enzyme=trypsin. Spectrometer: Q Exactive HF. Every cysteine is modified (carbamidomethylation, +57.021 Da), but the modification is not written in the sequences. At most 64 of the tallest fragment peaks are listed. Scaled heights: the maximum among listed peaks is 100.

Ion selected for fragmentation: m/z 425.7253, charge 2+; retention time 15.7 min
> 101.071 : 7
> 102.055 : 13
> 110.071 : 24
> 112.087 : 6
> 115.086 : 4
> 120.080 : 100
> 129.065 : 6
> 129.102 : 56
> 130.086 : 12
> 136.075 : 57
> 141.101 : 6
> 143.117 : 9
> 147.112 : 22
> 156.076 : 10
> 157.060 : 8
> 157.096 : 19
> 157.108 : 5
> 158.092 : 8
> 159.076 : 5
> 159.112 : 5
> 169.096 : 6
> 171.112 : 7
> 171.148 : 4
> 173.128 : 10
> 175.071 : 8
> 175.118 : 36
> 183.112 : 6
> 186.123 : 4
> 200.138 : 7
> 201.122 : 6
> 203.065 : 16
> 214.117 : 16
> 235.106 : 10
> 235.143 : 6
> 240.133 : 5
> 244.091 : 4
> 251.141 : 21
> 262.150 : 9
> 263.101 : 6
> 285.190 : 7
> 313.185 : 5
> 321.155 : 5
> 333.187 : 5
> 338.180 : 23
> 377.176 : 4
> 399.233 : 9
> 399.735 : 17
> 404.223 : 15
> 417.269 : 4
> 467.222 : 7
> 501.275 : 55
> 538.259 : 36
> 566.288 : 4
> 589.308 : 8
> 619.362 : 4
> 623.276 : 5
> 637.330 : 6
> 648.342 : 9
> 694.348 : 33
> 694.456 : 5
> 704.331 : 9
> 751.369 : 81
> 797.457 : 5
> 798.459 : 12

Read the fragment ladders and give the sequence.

A neutral mass of 849.436 Da follows from the precursor at m/z 425.7253 with charge 2+.

y series, C-terminal end first, starting from the mass of water plus a proton (19.018):
y1 175.118: +156.100 = R
y2 338.180: +163.062 = Y
y3 467.222: +129.042 = E
y4 538.259: +71.037 = A
y5 637.330: +99.071 = V
y6 694.348: +57.018 = G
y7 751.369: +57.021 = G
Step from the final y ion to the whole peptide (MH+): 99.07 = V

b series read N-terminus first; origin at a proton (1.007):
b? 157.096: +156.089 = possibly R, or G + V
b? 214.117: +57.021 = G
b? 313.185: +99.068 = V

So the match is VGGVAEYR, and its mass works out to 849.434 Da.

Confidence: 99%
Explained peaks: 175.118 [y1]; 338.180 [y2]; 467.222 [y3]; 538.259 [y4]; 637.330 [y5]; 694.348 [y6]; 751.369 [y7]; 157.096 [b2]; 214.117 [b3]; 313.185 [b4]; 157.108 [y1-H2O]; 158.092 [y1-NH3]; 321.155 [y2-NH3]; 129.102 [a2]; 186.123 [a3]; 285.190 [a4]; 143.117 [int(VA-CO)]; 171.112 [int(VA)]; 102.055 [immonium E]; 112.087 [immonium R-NH3]; 136.075 [immonium Y]